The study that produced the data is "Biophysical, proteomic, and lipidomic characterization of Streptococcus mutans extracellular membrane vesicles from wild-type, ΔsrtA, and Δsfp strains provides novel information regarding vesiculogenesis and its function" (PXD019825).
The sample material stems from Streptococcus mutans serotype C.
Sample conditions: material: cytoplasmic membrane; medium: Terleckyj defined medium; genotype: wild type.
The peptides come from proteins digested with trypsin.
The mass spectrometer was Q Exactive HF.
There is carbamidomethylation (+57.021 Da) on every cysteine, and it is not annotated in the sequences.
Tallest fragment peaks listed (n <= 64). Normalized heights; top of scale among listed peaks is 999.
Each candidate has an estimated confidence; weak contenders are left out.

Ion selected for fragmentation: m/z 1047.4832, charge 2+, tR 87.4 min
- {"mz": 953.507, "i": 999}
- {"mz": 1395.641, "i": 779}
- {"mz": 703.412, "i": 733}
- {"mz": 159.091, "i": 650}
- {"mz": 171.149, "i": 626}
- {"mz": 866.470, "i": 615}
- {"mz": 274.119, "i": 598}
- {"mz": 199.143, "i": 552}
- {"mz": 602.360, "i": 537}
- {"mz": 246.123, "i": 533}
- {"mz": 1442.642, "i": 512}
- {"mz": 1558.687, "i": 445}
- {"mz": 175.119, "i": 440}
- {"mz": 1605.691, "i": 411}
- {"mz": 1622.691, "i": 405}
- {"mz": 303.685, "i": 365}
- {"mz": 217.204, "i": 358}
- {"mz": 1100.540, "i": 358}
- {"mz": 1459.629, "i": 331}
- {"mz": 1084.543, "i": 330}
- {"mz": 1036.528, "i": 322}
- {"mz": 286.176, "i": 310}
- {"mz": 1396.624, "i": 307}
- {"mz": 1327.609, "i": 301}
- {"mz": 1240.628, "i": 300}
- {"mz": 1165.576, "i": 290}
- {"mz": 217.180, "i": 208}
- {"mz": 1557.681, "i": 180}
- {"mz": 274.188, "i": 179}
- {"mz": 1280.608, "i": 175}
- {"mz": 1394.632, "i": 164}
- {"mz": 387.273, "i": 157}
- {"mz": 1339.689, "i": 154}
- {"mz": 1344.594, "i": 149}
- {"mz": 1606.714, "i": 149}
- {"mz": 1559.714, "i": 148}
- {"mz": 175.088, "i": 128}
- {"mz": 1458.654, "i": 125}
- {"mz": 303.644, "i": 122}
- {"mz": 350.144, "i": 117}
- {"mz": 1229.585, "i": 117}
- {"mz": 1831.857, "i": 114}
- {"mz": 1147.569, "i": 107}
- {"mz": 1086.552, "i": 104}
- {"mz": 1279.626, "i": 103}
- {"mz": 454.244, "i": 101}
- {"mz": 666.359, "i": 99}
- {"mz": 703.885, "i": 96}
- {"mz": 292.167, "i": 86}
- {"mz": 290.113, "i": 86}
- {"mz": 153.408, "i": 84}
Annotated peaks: y1 +R = 175.12, y2 +V = 274.19, y3 +L = 387.27, y5 +SQ = 602.36, y6 +T = 703.41, y7 +Y = 866.47, y8 +S = 953.51, y9 +M(ox) = 1100.54, y10 +E = 1229.59, y11 +N(deam) = 1344.59, y12 +D = 1459.63, y13 +Y = 1622.69, b2 +VV = 199.14, b3 +S = 286.18, y11-CH4SO = 1280.61, y12-CH4SO = 1395.64, y13-NH3 = 1605.69, b4-H2O = 454.24, a2 = 171.15, int. SW-CO = 246.12, int. SW = 274.12, immonium W = 159.09
Proposed peptides:
1. VVSWYDN(deam)EM(ox)SYTSQLVR (0.95)
Modified residues: deamidation on N7 and oxidation on M9; Mass error: +5.1 ppm; Taxon: Streptococcus mutans; Measured neutral mass: 2092.952 Da; Order taken from the database: S13-Q14